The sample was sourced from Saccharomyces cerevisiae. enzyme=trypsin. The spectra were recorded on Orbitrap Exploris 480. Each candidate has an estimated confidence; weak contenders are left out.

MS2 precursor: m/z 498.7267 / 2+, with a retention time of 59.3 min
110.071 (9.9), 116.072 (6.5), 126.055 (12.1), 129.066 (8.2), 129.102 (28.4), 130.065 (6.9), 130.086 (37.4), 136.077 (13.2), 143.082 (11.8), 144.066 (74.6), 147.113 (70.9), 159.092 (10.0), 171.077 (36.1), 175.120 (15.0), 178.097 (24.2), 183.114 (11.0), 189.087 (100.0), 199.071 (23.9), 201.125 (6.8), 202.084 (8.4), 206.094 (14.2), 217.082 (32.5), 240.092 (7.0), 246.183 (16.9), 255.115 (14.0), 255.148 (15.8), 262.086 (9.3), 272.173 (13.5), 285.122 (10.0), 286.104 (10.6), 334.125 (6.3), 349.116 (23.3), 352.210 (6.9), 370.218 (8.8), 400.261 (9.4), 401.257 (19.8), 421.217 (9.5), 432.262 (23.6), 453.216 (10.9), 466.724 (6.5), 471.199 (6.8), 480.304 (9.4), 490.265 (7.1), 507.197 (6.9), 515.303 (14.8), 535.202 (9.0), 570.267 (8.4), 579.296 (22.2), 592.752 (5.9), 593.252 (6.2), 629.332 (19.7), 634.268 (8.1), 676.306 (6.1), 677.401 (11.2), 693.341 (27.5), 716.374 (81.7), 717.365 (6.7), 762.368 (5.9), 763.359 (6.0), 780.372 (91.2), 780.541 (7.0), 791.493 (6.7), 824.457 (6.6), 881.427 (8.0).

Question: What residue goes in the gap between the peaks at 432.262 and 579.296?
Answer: The gap is 147.034, which matches methionine (M) with oxidation, residue mass 147.035.

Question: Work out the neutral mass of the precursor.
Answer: M = (m/z − 1.00728) × 2 = 995.439 Da.

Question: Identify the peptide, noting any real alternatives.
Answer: DTSNM(+15.99)WVK
ID confidence: near certain, 99%
Could also be: none

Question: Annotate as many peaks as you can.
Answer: y1-H2O 129.102 | y1-NH3 130.086 | y1 147.113 | imm(W) 159.092 | a2 189.087 | b2-H2O 199.071 | internal SN 202.084 | b2 217.082 | y2 246.183 | internal NM(+15.99) 262.086 | b3-H2O 286.104 | internal M(+15.99)W 334.125 | internal SNM(+15.99) 349.116 | y3 432.262 | y4-CH4SO 515.303 | internal SNM(+15.99)W 535.202 | y4 579.296 | y5-NH3 676.306 | y5 693.341 | y6-CH4SO 716.374 | y6-H2O 762.368 | y6 780.372 | y7 881.427

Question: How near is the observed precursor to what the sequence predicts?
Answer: The calculated m/z comes out at 498.7264, for an error of +0.6 ppm.

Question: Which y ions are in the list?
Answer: y1, y2, y3, y4, y5, y6 and y7.

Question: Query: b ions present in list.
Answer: b2.